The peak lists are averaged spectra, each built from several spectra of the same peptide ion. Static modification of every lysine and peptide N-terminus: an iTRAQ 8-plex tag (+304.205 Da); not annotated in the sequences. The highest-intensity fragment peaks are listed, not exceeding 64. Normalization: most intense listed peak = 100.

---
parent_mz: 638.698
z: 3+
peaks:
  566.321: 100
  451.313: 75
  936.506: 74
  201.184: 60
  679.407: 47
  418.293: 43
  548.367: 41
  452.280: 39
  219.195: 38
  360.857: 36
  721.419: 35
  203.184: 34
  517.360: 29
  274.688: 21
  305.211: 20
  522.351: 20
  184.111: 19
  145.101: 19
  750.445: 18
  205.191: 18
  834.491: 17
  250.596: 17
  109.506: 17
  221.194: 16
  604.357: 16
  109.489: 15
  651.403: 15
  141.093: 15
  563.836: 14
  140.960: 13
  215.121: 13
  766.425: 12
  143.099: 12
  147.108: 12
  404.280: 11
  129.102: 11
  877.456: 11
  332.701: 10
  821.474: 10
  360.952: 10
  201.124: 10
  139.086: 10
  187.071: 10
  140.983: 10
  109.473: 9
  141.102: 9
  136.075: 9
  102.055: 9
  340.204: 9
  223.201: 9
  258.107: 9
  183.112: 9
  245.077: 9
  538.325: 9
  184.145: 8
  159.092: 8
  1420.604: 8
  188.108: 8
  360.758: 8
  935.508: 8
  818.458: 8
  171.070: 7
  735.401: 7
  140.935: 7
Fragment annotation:
m/z 451.31: y1+ +K
m/z 522.35: y2+ +A
m/z 651.40: y3+ +E
m/z 766.43: y4+ +D
m/z 452.28: b1+ +F
m/z 566.32: b2+ +N
m/z 679.41: b3+ +I
m/z 750.45: b4+ +A
m/z 821.47: b5+ +A
m/z 936.51: b6+ +D
m/z 538.33: a2+
m/z 258.11: internal AAD
m/z 102.06: immonium E
m/z 305.21: whole tag
Putative peptide: FNIAADLVDEAK
Confidence in the match: very high, 99%
Elemental formula: C72[13C]14H140N20[15N]2O26 | Theoretical neutral mass: 1913.0720 Da | Intensity explained: 36% | Backbone bonds with an ion: 10 of 11 | Residues the ladder does not order: L7-V8

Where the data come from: Sample source (organism): Arabidopsis thaliana. Note that fragmentation was by HCD.